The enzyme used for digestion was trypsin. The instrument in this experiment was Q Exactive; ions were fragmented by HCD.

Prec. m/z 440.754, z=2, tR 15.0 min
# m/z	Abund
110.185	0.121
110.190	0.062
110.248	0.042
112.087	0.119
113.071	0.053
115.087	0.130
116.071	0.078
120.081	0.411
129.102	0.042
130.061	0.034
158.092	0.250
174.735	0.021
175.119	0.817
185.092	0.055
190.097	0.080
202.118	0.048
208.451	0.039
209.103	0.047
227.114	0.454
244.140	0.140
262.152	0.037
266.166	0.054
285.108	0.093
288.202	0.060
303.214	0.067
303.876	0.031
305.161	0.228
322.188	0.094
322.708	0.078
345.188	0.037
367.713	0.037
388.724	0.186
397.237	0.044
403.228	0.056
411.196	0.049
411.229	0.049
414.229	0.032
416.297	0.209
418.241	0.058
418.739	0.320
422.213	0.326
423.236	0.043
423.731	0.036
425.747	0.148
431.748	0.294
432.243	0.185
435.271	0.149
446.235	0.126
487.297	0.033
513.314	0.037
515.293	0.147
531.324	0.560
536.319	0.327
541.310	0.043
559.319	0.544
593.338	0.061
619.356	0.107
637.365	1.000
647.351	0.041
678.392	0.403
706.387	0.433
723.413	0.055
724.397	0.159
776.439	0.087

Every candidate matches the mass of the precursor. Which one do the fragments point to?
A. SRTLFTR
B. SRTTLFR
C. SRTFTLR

Best fit: B
Series b and y, matched ions: 8 for A, 11 for B and 8 for C.

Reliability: secure, 99%
Labelled peaks:
imm(R-NH3)	112.087
imm(F)	120.081
y1-NH3	158.092
y1	175.119
b2-NH3	227.114
b2	244.140
y2-NH3	305.161
y2	322.188
b3	345.188
y6-NH3++	388.724
y6++	397.237
y3-NH3	418.241
p-H2O++	431.748
p-NH3++	432.243
y3	435.271
b4	446.235
a5	531.324
y4	536.319
b5-H2O	541.310
b5	559.319
y5-H2O	619.356
y5	637.365
a6	678.392
b6	706.387
y6-NH3	776.439